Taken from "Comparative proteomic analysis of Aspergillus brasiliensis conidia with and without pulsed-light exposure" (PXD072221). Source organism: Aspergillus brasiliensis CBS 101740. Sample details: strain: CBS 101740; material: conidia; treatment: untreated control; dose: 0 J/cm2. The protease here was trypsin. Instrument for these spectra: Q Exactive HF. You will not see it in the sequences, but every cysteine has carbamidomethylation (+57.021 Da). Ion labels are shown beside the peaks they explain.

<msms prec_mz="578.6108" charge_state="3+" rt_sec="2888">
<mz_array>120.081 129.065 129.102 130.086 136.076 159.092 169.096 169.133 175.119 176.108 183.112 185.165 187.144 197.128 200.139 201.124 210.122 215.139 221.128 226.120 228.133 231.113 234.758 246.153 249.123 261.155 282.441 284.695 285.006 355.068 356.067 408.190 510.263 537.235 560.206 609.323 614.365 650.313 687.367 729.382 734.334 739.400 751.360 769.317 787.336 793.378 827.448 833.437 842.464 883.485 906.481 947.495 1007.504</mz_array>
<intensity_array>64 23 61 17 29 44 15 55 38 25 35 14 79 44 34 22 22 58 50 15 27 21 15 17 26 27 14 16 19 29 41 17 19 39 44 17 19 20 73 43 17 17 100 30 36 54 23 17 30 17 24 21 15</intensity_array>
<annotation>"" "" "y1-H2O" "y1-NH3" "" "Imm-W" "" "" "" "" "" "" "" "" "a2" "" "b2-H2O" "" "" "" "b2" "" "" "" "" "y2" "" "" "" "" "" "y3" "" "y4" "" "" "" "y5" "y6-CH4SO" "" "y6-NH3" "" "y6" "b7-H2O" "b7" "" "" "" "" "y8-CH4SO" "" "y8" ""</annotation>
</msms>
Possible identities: {"QVWGNSDPVTLEM[Oxidation]NK": 0.99}
Calculated monoisotopic mass: 1732.8090 Da; Backbone bonds with an ion: 7 of 14; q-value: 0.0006; Precursor neutral mass: 1732.811 Da; Residues the ladder does not order: Q1-V2, W3-D7, P8-V9, N14-K15